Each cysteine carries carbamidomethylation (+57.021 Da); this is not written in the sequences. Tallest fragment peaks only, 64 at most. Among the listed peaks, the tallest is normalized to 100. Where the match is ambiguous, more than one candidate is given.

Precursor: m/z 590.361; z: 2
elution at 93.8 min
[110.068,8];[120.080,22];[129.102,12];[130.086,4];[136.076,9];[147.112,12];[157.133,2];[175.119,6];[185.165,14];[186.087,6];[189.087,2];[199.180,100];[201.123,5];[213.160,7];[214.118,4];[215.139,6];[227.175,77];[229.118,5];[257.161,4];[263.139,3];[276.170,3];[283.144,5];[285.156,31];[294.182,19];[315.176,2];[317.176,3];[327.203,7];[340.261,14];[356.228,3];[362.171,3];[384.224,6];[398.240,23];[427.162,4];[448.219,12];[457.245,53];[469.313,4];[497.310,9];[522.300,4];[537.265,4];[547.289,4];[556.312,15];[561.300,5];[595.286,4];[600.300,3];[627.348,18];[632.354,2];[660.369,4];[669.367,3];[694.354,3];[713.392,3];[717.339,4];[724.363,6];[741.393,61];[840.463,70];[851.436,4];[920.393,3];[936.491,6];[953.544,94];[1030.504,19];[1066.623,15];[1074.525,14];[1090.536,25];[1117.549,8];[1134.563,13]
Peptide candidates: {"LLLVNAVYFK": 0.70, "ILLVNAVYFK": 0.30}
Observed mass: 1178.707 Da
Peak labels for the first candidate:
ion	m/z
y1	147.112
y2	294.182
y3	457.245
y4	556.312
y5	627.348
y6	741.393
y7	840.463
y8	953.544
y9	1066.623
b2	227.175
b3	340.261
y1-H2O	129.102
y1-NH3	130.086
y2-H2O	276.170
y6-NH3	724.363
a2	199.180
internal-LV-CO	185.165
internal-NA	186.087
internal-LV	213.160
internal-VN	214.118
internal-VY	263.139
internal-VNA	285.156
internal-LVN	327.203
internal-VNAV	384.224
internal-LVNA	398.240
internal-NAVY	448.219
immonium F	120.080
immonium Y	136.076

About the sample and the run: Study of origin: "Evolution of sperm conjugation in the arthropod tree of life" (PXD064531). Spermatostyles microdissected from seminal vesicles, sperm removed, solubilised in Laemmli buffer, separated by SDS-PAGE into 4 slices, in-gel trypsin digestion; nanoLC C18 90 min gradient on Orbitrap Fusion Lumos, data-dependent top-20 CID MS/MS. Sample details: organism: Cuerna striata; material: spermatostyles (pooled from several males); extract: SDS-PAGE gel slice, in-gel tryptic digest; fraction: gel slice 3. The enzyme used for digestion was trypsin. The instrument in this experiment was Orbitrap Fusion Lumos.